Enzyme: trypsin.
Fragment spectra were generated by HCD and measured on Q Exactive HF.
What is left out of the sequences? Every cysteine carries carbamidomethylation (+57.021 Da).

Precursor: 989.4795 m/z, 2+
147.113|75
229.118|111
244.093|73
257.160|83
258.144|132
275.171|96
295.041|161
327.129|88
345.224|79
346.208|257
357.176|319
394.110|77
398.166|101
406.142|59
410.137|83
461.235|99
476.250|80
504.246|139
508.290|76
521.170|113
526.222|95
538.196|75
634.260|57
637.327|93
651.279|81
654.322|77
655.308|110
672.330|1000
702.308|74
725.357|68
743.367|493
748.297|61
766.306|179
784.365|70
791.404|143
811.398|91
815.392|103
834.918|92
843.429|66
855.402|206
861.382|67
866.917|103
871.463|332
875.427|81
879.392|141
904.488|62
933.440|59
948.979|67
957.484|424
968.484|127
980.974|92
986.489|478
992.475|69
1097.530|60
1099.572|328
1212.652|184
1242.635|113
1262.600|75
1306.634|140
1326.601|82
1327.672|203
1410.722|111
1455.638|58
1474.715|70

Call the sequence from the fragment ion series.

The precursor, m/z 989.4795 with charge state 2+, has neutral mass 1976.944 Da.

y series, read from the C-terminus, beginning at water plus a proton (19.018):
y1 147.113: +128.095 = K
y2 275.171: +128.058 = Q
y3 346.208: +71.037 = A
y4 461.235: +115.027 = D
y6 672.330: +211.095 = tentatively N + P, order unknown
y7 743.367: +71.037 = A
y8 871.463: +128.096 = K
y9 986.489: +115.026 = D
y10 1099.572: +113.083 = L/I
y11 1212.652: +113.080 = L/I
y12 1327.672: +115.020 = D
y13 1474.715: +147.043 = M(+15.99)
From the end of the y ladder to the whole peptide (MH+): 503.24 = a gap of unknown composition

b ladder, read from the N-terminal end, beginning with a proton (1.007):
b2 229.118: +228.111 = tentatively D + L/I, or E + V, or M + P, order unknown
b3 357.176: +128.058 = Q
b4 504.246: +147.070 = F
b5 651.279: +147.033 = M(+15.99)
b6 766.306: +115.027 = D
b7 879.392: +113.086 = L/I
b8 992.475: +113.083 = L/I
b 1306.634: +314.159 = tentatively K + W, order unknown

Putting the steps together: {228.111}QFM(+15.99)DLLDKA{211.095}DAQK. This is not a full sequence. Each L may be isoleucine.

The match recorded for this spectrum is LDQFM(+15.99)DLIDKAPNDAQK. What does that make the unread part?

Gap 228.111 -> LD (228.111)
Gap 211.095 -> PN (211.096)
Whole peptide: calculated 1976.951 Da, measured 1976.944.

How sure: 0.99
Matched peaks:
- 147.113: y1
- 229.118: b2
- 244.093: int(DQ)
- 257.160: y2-18
- 258.144: y2-17
- 275.171: y2
- 327.129: int(PND)
- 346.208: y3
- 357.176: b3
- 398.166: int(APND)
- 410.137: int(FM(+15.99)D)
- 461.235: y4
- 476.250: a4
- 504.246: b4
- 526.222: int(PNDAQ)
- 538.196: int(DQFM(+15.99))
- 651.279: b5
- 654.322: y6-18
- 655.308: y6-17
- 672.330: y6
- 702.308: b6-64
- 725.357: y7-18
- 743.367: y7
- 748.297: b6-18
- 766.306: b6
- 811.398: y14^2
- 815.392: b7-64
- 843.429: y15-64^2
- 861.382: b7-18
- 866.917: y15-17^2
- 871.463: y8
- 875.427: y15^2
- 879.392: b7
- 957.484: precursor-64^2
- 968.484: y9-18
- 980.974: precursor-17^2
- 986.489: y9
- 992.475: b8
- 1099.572: y10
- 1212.652: y11
- 1242.635: b11-64
- 1306.634: b11
- 1327.672: y12
- 1410.722: y13-64
- 1474.715: y13